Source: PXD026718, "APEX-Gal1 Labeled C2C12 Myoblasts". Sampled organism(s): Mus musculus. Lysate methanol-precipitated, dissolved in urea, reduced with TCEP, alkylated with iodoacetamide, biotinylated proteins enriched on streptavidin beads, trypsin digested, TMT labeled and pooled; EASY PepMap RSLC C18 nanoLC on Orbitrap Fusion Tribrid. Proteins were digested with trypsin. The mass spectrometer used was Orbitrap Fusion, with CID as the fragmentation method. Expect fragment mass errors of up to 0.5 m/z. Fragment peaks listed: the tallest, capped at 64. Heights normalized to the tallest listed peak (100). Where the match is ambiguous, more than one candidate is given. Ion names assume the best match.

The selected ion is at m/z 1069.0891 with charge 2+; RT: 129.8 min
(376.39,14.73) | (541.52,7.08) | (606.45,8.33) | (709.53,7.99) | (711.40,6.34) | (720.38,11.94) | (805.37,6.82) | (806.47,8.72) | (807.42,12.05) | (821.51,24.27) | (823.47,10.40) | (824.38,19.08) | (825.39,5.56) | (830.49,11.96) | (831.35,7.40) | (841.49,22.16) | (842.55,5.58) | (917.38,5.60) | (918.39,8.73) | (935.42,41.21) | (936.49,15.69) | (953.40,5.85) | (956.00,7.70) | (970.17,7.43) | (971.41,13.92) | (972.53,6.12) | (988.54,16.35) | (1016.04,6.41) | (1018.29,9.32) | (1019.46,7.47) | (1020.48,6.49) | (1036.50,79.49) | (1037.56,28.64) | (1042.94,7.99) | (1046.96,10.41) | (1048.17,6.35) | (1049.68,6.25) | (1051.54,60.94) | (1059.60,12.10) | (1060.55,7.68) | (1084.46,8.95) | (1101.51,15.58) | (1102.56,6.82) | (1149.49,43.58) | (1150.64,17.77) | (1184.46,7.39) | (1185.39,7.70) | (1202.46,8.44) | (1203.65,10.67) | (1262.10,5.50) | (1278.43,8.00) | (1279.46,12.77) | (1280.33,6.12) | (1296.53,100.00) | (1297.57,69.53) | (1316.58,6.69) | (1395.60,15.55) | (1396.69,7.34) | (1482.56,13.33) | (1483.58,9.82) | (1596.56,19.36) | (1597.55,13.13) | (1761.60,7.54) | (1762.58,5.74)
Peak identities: 1296.53 -> y9 | 1036.50 -> y7 | 1297.57 -> y9 13C | 1149.49 -> y8 | 935.42 -> y6 | 1037.56 -> y7 13C | 821.51 -> y5 | 841.49 -> b8 | 1596.56 -> y12 | 824.38 -> b8-NH3 | 1150.64 -> y8 13C | 988.54 -> b9 | 936.49 -> y6 13C | 1101.51 -> b10 | 1395.60 -> y10 | 376.39 -> y1 | 971.41 -> b9-NH3 | 1482.56 -> y11 | 1597.55 -> y12 13C | 1279.46 -> y9-NH3 | 720.38 -> y4 | 823.47 -> b8-H2O | 1483.58 -> y11 13C | 1084.46 -> b10-NH3 | 918.39 -> y6-NH3 | 1202.46 -> b11 | 606.45 -> y3 | 1185.39 -> b11-NH3 | 956.00 -> y15(2+) | 1184.46 -> b11-H2O | 1396.69 -> y10 13C | 1102.56 -> b10 13C | 1316.58 -> b12 | 1280.33 -> y9-NH3 13C | 972.53 -> b9-NH3 13C | 917.38 -> y6-H2O | 842.55 -> b8 13C | 825.39 -> b8-NH3 13C
Assignment: LLSNINSVFLTNTNTEK[TMT6plex]
ID confidence: secure
Runners-up: none
PTMs: a TMT 6/10/11-plex tag on K17
Mass error: +0.3 ppm
Explained intensity: 74%
Bond coverage: 12 of 16
From protein: Adhesion G protein-coupled receptor E5 (Adgre5, Q9Z0M6)
Observed mass: 2136.164 Da